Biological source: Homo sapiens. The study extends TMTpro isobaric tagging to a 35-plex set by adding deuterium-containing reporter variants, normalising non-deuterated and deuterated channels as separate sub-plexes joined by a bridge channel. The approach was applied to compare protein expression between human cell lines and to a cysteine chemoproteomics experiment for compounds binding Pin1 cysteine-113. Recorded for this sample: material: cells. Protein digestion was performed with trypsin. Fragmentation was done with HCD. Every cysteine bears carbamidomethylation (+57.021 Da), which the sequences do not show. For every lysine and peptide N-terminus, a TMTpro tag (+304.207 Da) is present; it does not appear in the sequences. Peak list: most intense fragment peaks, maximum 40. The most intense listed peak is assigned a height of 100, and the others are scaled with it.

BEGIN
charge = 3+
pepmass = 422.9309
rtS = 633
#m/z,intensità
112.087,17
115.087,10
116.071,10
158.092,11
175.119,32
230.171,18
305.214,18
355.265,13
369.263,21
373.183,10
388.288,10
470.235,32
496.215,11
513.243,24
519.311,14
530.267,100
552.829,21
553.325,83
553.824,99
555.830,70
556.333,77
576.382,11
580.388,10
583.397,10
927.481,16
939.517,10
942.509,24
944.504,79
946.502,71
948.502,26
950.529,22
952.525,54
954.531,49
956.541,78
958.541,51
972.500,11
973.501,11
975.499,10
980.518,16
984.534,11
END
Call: KPGSGGR, 0.65; KPSGGGR, 0.05
More than one sequence is compatible with the scan.
Annotation, assuming the first: imm R-NH3 112.087 | y1-NH3 158.092 | y1 175.119 | cleaved tag 305.214 | b1(2+) 369.263 | y6-NH3 513.243 | y6 530.267